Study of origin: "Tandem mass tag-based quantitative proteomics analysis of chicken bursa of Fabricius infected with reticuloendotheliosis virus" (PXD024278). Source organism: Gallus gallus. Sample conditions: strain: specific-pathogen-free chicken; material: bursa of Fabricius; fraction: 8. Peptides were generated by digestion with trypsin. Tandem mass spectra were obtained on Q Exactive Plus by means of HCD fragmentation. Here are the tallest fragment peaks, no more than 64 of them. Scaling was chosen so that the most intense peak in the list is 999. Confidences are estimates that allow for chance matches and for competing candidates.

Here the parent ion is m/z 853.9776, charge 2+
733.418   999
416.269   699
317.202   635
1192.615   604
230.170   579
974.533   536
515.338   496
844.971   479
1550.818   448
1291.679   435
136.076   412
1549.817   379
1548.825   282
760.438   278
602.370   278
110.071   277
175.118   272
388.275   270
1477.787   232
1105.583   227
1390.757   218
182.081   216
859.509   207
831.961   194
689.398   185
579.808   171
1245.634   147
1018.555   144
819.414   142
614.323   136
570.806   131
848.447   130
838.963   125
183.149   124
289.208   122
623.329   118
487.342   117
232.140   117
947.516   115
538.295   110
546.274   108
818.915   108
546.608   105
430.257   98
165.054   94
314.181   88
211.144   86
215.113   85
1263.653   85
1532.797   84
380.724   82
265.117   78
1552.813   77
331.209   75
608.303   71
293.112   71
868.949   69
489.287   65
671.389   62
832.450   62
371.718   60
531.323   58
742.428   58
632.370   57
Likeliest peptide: [TMT6plex]-SVVSSAVDTTSLVGR [99%]
Mods: a TMT 6/10/11-plex tag on the N-terminus
Monoisotopic mass: 1705.9413 Da
Share of listed intensity explained: 64%
Backbone bonds with an ion: 14 of 14
Protein's organism: Gallus gallus
Peak labels: 175.118 (y1); 215.113 (y2-NH3); 230.170 (intact tag); 232.140 (y2); 289.208 (a1); 314.181 (y3-NH3); 317.202 (b1); 331.209 (y3); 388.275 (a2); 416.269 (b2); 487.342 (a3); 515.338 (b3); 531.323 (y5); 602.370 (b4); 632.370 (y6); 671.389 (b5-H2O); 689.398 (b5); 733.418 (y7); 742.428 (b6-H2O); 760.438 (b6); 844.971 (parent-H2O++); 848.447 (y8); 859.509 (b7); 947.516 (y9); 974.533 (b8); 1018.555 (y10); 1105.583 (y11); 1192.615 (y12); 1263.653 (b11); 1291.679 (y13); 1390.757 (y14)